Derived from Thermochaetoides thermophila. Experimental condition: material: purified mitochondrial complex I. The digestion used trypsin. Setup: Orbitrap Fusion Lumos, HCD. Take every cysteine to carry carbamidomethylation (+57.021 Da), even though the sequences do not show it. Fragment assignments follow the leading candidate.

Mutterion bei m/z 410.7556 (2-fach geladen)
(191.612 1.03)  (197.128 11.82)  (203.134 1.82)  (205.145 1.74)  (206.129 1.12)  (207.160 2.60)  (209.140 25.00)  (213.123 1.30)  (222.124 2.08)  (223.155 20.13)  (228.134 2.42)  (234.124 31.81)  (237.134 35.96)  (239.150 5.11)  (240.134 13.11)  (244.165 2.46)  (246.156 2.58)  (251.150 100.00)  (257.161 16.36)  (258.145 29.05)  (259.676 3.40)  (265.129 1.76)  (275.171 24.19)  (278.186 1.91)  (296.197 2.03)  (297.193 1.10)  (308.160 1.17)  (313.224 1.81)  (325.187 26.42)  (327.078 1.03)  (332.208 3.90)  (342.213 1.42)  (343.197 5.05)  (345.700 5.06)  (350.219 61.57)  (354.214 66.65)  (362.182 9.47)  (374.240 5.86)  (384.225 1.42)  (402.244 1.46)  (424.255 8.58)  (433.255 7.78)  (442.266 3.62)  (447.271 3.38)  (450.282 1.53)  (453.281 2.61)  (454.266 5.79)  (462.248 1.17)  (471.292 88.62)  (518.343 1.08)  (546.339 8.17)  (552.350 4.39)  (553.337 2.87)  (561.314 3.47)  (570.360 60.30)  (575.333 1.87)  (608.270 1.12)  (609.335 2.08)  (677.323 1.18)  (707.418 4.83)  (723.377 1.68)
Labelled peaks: 275.171 y2; 374.240 y3; 471.292 y4; 570.360 y5; 707.418 y6; 354.214 y6^2; 251.150 b2; 350.219 b3; 447.271 b4; 546.339 b5; 257.161 y2-H2O; 258.145 y2-NH3; 453.281 y4-H2O; 454.266 y4-NH3; 553.337 y5-NH3; 345.700 y6-NH3^2; 332.208 b3-H2O; 223.155 a2; 518.343 a5; 402.244 p-NH3^2; 197.128 internal VP; 209.140 internal HV-CO; 228.134 internal VQ; 237.134 internal HV; 296.197 internal VPV; 325.187 internal PVQ; 424.255 internal VPVQ; 433.255 internal HVPV
Proposed sequence: IHVPVQK (0.99)
Mods: none
Calculated monoisotopic mass: 819.4967 Da
Backbone bonds with an ion: 5 of 6
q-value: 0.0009
Protein match: NADH dehydrogenase [ubiquinone] iron-sulfur protein 4, mitochondrial (CTHT_0039340, G0S3Y7)
Position in protein: 38-44